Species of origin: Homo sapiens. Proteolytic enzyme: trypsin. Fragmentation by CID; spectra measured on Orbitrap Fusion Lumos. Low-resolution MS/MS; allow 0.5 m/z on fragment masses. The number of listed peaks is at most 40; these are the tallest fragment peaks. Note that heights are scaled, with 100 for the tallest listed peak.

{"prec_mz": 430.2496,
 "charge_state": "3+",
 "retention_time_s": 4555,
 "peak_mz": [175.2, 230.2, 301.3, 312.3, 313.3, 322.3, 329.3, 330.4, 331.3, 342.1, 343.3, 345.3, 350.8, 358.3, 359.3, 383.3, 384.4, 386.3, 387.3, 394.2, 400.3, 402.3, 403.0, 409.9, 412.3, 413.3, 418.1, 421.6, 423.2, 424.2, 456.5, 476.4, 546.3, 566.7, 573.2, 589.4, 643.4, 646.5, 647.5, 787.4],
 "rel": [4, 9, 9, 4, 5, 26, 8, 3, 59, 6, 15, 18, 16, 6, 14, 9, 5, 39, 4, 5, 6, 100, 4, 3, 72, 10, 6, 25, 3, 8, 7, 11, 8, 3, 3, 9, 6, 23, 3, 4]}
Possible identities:
1. [+229.1629]-VFLGPYAHR [very high, 99%]
Chemical formula: C59[13C]4H94N15[15N]O13; Calculated mass: 1287.7291 Da; Error: -1.6 ppm; Matched intensity: 23%; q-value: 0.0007; Protein: Semaphorin-3A (SEMA3A, Q14563); Residues: 351-359; Measured neutral mass: 1287.727 Da; Stretches of unproven order: none
Assigned peaks:
y(1)+ +R	175.2
y(2)+ +H	312.3
y(3)+ +A	383.3
y(4)+ +Y	546.3
y(5)+ +P	643.4
y(5)++	322.3
y(6)++ +G	350.8
b(1)+ +[+229.1629]-V	329.3
b(2)+ +F	476.4
b(3)+ +L	589.4
b(4)+ +G	646.5
a(1)+	301.3
b(4)+ iso1	647.5